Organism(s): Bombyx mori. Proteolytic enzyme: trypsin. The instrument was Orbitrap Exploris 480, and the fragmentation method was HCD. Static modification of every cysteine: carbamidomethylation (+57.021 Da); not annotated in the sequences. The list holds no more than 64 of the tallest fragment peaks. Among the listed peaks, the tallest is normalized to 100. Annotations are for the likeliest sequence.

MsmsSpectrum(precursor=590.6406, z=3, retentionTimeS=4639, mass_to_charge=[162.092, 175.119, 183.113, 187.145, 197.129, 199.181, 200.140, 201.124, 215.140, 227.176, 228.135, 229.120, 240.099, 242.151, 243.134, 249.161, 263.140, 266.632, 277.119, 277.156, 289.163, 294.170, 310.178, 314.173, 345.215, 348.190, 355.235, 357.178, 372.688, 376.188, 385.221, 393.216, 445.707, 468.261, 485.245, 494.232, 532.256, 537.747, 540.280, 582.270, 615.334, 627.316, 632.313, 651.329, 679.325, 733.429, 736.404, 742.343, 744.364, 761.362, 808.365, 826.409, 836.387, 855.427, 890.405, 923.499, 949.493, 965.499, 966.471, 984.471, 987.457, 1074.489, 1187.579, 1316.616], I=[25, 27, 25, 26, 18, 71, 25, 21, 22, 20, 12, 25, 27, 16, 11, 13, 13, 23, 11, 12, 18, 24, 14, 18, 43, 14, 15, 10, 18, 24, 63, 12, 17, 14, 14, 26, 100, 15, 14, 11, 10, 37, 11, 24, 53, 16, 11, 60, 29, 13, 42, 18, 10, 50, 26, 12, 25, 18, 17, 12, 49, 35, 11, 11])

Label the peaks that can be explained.
199.18 is a(2), 987.46 is y(8), 1074.49 is y(9), 890.41 is y(7), 494.23 is y(8)++, 227.18 is b(2), 445.71 is y(7)++, 537.75 is y(9)++, 355.24 is b(3), 485.25 is y(4), 348.19 is y(3), 761.36 is y(6), 1316.62 is y(11), 632.31 is y(5), 1187.58 is y(10), 357.18 is int. QVE

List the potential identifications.
IIQVEISPEEFHNSK, probability 99%

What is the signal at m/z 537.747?
Ion y(9)++ is the peak at m/z 537.747: the last 9 residues (SPEEFHNSK), charge 2+.

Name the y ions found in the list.
y3, y4, y5, y6, y7, y8, y9, y10 and y11.